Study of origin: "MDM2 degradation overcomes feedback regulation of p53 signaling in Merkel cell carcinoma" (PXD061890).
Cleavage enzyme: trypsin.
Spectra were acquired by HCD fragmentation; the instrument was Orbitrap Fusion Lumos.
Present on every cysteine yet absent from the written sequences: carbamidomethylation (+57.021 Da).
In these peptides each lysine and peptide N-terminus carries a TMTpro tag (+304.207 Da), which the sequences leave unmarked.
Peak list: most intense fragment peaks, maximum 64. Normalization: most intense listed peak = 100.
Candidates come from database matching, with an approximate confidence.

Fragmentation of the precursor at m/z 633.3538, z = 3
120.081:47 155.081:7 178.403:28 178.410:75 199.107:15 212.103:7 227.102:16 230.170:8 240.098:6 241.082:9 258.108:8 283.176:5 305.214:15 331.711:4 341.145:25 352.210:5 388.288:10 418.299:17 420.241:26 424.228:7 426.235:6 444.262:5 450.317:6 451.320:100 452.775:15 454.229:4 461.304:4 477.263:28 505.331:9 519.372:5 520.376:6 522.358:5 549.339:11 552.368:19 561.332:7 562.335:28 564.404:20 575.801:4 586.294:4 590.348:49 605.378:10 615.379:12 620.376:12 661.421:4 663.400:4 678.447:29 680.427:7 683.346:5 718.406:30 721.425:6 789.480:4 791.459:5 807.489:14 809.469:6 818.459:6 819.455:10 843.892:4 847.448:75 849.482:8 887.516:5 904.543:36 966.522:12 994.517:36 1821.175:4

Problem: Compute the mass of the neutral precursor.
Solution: 1897.040 Da [(m/z − 1.00728) × 3].

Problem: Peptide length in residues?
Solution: 11 residues in total.

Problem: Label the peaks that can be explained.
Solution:
y1 +K: 451.320
y2 +I: 564.404
y3 +N: 678.447
y4 +E: 807.489
y5 +P: 904.543
y5(2+): 452.775
b1 +N(+0.98): 420.241
b2 +G: 477.263
b3 +I: 590.348
b4 +Q: 718.406
b5 +E: 847.448
b6 +F: 994.517
y3-NH3: 661.421
y4-H2O: 789.480
y5-NH3: 887.516
y5-NH3(2+): 444.262
a5: 819.455
a6: 966.522
int(PE-CO): 199.107
int(PE): 227.102
int(QE-H2O): 240.098
int(QE): 258.108
int(PEN): 341.145
int(PENI): 454.229
imm(F): 120.081
cleaved tag: 305.214

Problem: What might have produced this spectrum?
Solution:
1) N(+0.98)GIQEFPENIK, high, 99%

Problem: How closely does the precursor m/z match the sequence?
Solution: Taking 633.3554 as the calculated m/z, the error equals -2.4 ppm.